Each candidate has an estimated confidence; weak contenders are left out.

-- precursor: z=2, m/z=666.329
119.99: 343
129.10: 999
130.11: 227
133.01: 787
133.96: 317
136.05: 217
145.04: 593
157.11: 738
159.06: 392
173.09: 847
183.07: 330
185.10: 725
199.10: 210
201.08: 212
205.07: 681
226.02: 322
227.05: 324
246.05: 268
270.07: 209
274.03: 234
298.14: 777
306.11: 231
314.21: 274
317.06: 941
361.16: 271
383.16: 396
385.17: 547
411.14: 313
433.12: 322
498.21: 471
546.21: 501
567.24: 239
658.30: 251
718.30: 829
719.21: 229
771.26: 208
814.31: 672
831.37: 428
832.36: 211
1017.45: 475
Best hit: GVC[Carbamidomethyl]ISPEAIVTAD
How sure: confident
Modified residues: carbamidomethylation on C3
Theoretical neutral mass: 1330.6439 Da
Matched intensity: 32%
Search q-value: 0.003
Matched peaks: 205.07 (y(2)), 306.11 (y(3)), 718.30 (y(7)), 157.11 (b(2)), 317.06 (b(3)), 814.31 (b(8)), 129.10 (a(2)), 658.30 (prec-NH3^2), 719.21 (y(7) iso1)

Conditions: Digestion enzyme: trypsin. Fragmented by HCD. MS2 resolution: low (0.5 m/z tolerance).